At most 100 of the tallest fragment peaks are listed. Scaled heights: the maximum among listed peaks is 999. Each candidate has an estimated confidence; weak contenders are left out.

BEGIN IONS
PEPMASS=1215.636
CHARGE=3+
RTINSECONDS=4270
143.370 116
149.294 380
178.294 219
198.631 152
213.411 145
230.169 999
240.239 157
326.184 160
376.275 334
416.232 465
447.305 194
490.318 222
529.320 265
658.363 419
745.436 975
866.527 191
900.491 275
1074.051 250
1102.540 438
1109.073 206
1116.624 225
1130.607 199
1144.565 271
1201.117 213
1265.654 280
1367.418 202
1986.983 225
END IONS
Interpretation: [TMT6plex]-GEIEIESDAPMK[TMT6plex]EQEAAIEIQEPSANK[TMT6plex] at M+1
Probability: 50%
Also possible: [TMT6plex]-GEIEIESDAPMK[TMT6plex]EQ[Deamidated]EAAIEIQEPSANK[TMT6plex], 35%; something else, 15%
A deamidated peptide is hard to tell from a heavier isotope of the unmodified one.
Protein match: PHD finger protein 3 (Phf3, B2RQG2)
Position in protein: 1036-1062
Taxon: Mus musculus
Neutral mass: 3643.886 Da (M+1 peak)
Labelled peaks, taking the likeliest candidate: cleaved tag 230.17, y5 745.44, b2 416.23, b8 1102.54, b4 658.36, y1 376.28, b6 900.49, b3 529.32, y2 490.32

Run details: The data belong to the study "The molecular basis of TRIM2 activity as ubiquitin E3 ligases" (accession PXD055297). Species in the dataset: Homo sapiens and Mus musculus. Experimental condition: method: TMT isobaric labelling, high pH reversed-phase fractionation, nanoLC-MS/MS DDA; fraction: fraction 7. The peptides come from proteins digested with trypsin. Peptides were fragmented with HCD.